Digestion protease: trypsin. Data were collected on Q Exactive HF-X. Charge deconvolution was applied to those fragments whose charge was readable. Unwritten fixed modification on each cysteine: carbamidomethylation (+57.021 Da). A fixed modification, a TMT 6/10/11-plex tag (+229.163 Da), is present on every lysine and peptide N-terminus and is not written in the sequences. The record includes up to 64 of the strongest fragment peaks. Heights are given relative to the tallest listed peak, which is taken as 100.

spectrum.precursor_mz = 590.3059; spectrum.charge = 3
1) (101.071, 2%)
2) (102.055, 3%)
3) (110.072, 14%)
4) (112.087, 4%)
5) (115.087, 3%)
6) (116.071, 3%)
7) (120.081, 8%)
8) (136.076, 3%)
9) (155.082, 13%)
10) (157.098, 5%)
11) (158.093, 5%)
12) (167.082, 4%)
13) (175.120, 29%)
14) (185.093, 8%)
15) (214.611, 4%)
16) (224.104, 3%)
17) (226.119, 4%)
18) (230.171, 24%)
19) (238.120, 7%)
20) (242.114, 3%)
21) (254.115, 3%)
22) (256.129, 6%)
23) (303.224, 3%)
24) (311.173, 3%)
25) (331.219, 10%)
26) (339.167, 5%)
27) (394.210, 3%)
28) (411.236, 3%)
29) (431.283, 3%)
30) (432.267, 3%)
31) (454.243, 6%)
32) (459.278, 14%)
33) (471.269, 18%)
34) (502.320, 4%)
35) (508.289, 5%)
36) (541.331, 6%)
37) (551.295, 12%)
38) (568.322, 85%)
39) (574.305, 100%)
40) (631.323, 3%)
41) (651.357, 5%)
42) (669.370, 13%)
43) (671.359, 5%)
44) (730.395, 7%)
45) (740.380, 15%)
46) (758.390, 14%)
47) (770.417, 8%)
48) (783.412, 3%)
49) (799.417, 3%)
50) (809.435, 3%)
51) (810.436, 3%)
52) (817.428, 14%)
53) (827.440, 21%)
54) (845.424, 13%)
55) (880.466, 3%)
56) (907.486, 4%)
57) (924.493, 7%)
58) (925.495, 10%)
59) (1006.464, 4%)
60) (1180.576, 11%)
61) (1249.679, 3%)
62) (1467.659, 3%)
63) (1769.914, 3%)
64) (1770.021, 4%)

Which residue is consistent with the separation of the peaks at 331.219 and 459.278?
A difference of 128.059 is observed; it matches glutamine (Q), residue mass 128.059.

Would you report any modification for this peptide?
None to report.

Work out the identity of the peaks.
[(175.120, "y1 +R"), (471.269, "y4 +PQA"), (568.322, "y5 +P"), (669.370, "y6 +T"), (770.417, "y7 +T"), (827.440, "y8 +G"), (924.493, "y9 +P"), (331.219, "b1 +T"), (459.278, "b2 +Q"), (574.305, "b3 +D"), (671.359, "b4 +P"), (758.390, "b5 +S"), (845.424, "b6 +S"), (158.093, "y1-NH3"), (454.243, "y4-NH3"), (551.295, "y5-NH3"), (651.357, "y6-H2O"), (809.435, "y8-H2O"), (740.380, "b5-H2O"), (303.224, "a1"), (431.283, "a2"), (730.395, "a5"), (817.428, "a6"), (155.082, "internal PG"), (157.098, "internal PS-CO"), (167.082, "internal PS-H2O"), (185.093, "internal PS"), (224.104, "internal SPG-H2O"), (226.119, "internal PQ"), (238.120, "internal PGT-H2O"), (242.114, "internal SPG"), (256.129, "internal PGT"), (394.210, "internal PPQA"), (101.071, "Imm-Q"), (112.087, "Imm-R-NH3"), (230.171, "tag ion")]

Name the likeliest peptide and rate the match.
- TQDPSSPGTTPPQAR	0.99

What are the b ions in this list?
b1, b2, b3, b4, b5 and b6.

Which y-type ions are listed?
y1, y4, y5, y6, y7, y8 and y9.

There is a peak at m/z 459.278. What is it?
The signal at m/z 459.278 is annotated b2: the first 2 residues (TQ), charge 1+.

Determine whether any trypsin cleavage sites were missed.
None were missed.